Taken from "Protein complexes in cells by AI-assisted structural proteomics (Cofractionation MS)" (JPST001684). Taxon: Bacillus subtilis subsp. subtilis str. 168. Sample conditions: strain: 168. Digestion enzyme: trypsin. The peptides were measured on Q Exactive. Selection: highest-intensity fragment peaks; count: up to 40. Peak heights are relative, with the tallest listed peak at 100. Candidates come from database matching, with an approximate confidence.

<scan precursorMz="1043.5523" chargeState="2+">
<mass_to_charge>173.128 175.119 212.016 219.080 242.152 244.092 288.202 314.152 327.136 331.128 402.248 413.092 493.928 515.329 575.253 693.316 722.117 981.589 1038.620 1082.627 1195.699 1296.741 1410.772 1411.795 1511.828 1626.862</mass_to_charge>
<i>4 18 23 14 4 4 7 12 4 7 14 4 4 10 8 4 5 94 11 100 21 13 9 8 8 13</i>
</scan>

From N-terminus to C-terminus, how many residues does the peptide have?
Peptide length = 18 residues.

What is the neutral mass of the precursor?
Take the m/z, subtract 1.00728, multiply what remains by 2, and you get 2085.090 Da.

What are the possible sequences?
MSIQDTNTITPQQLINIR (prob. 99%)

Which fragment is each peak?
1082.627: y9, 981.589: y8, 1195.699: y10, 175.119: y1, 219.080: b2, 402.248: y3, 1296.741: y11, 1626.862: y14, 314.152: b3-H2O, 515.329: y4, 1511.828: y13, 575.253: b5, 288.202: y2, 244.092: int. QD

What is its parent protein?
DNA-directed RNA polymerase subunit beta (rpoB, P37870), residues 435 to 452.

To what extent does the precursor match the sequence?
The error is +0.6 ppm, given a calculated m/z of 1043.5517.